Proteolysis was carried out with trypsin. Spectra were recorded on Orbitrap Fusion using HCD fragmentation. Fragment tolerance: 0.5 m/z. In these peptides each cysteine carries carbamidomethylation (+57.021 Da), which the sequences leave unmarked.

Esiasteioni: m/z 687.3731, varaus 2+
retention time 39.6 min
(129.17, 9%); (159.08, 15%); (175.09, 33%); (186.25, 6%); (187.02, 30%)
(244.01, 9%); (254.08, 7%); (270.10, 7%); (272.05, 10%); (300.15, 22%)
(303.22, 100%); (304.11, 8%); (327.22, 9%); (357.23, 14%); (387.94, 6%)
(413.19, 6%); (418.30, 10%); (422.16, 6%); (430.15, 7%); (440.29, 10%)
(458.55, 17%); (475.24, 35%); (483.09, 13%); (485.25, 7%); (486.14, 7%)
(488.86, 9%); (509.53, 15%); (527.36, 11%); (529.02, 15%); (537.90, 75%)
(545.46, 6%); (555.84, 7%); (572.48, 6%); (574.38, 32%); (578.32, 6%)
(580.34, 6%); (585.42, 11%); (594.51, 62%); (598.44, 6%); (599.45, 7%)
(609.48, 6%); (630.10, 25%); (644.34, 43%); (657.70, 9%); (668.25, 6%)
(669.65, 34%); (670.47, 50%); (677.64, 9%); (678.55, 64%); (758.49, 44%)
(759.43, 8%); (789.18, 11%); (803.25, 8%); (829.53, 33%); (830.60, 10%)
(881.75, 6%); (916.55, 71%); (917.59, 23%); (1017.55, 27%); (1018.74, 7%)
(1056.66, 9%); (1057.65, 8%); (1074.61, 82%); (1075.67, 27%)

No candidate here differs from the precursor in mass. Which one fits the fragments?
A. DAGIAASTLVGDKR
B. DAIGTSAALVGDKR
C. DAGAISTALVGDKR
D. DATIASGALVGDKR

B.

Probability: 0.99
Ions assigned:
175.09,y1
303.22,y2
418.30,y3
475.24,y4
574.38,y5
758.49,y7
829.53,y8
916.55,y9
1017.55,y10
509.53,y10^2
1074.61,y11
537.90,y11^2
594.51,y12^2
630.10,y13^2
187.02,b2
300.15,b3
357.23,b4
545.46,b6
1056.66,y11-H2O
529.02,y11-H2O^2
585.42,y12-H2O^2
440.29,b5-H2O
527.36,b6-H2O
598.44,b7-H2O
159.08,a2
272.05,a3
430.15,a5
678.55,prec-H2O^2
759.43,y7+i
830.60,y8+i
917.59,y9+i
1018.74,y10+i
1075.67,y11+i